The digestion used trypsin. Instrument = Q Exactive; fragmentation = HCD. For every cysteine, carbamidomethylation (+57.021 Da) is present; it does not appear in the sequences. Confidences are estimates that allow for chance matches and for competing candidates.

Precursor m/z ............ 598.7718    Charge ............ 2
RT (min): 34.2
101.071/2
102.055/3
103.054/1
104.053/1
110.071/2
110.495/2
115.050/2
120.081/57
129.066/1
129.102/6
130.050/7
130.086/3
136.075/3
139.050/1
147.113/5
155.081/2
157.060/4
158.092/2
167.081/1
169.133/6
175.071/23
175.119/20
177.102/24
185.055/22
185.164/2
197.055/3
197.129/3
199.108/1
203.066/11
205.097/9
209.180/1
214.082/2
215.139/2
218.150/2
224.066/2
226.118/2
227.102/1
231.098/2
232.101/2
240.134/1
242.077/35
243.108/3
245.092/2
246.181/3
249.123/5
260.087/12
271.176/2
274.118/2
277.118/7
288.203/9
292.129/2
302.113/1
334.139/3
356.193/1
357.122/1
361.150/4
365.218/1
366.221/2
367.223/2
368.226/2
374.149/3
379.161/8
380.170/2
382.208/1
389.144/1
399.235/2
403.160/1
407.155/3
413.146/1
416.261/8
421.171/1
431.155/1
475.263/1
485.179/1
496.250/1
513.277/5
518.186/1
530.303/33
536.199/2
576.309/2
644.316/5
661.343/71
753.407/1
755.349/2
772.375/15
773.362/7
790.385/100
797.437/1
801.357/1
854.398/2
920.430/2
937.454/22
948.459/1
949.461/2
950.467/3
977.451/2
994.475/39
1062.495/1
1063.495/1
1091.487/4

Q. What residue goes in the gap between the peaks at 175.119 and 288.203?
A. They sit 113.084 apart, and that matches leucine or isoleucine (L/I) (residue mass 113.084).

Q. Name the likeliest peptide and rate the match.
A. DSGFQ(deam)MNQLR [near certain]

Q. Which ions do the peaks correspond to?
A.
175.119,y1
288.203,y2
416.261,y3
530.303,y4
661.343,y5
790.385,y6
937.454,y7
994.475,y8
203.066,b2
260.087,b3
407.155,b4
536.199,b5
158.092,y1-NH3
271.176,y2-NH3
399.235,y3-NH3
513.277,y4-NH3
644.316,y5-NH3
773.362,y6-NH3
920.430,y7-NH3
977.451,y8-NH3
1063.495,y9-H2O
185.055,b2-H2O
242.077,b3-H2O
389.144,b4-H2O
518.186,b5-H2O
175.071,a2
379.161,a4
177.102,GF-CO internal
205.097,GF internal
243.108,NQ internal
249.123,FQ(deam)-CO internal
274.118,SGF-H2O internal
277.118,FQ(deam) internal
292.129,SGF internal
334.139,GFQ(deam) internal
356.193,NQL internal
374.149,MNQ internal
421.171,SGFQ(deam) internal
101.071,imm Q
104.053,imm M
120.081,imm F

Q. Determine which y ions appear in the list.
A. y1, y2, y3, y4, y5, y6, y7 and y8.

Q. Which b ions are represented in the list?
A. b2, b3, b4 and b5.